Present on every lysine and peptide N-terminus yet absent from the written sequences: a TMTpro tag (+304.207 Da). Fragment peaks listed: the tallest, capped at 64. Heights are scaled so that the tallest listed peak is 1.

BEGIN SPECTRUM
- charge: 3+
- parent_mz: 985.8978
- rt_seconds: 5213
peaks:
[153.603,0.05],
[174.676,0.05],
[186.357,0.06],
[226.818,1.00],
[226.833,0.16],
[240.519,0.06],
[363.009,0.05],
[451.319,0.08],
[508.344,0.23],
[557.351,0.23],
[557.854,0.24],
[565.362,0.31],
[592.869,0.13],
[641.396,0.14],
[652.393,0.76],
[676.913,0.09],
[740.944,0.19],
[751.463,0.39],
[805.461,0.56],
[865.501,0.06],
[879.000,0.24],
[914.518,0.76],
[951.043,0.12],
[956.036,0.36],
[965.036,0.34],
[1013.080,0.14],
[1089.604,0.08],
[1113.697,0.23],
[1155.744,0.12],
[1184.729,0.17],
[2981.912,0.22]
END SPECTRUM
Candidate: RLPTIIDAPAQEFATIYVSGGK (prob. 0.99)
PTMs: only the fixed ones; Monoisotopic mass: 2954.6726 Da; Mass error: -0.4 ppm; Bonds covered: 14 of 21; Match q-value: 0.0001; Measured neutral mass: 2954.672 Da; Residues the ladder does not order: R1-D7, A14-T15
What each peak is:
* 451.319 = y(1)
* 508.344 = y(2)
* 557.351 = b(7)++
* 557.854 = b(7)++ M+1
* 565.362 = y(3)
* 592.869 = b(8)++
* 641.396 = b(9)++
* 652.393 = y(4)
* 676.913 = b(10)++
* 740.944 = b(11)++
* 751.463 = y(5)
* 805.461 = b(12)++
* 879.000 = b(13)++
* 914.518 = y(6)
* 956.036 = b(15)-H2O++
* 965.036 = b(15)++
* 1013.080 = b(16)-NH3++
* 1113.697 = b(7)
* 1184.729 = b(8)

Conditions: The digestion used trypsin. Source instrument: Orbitrap Fusion Lumos.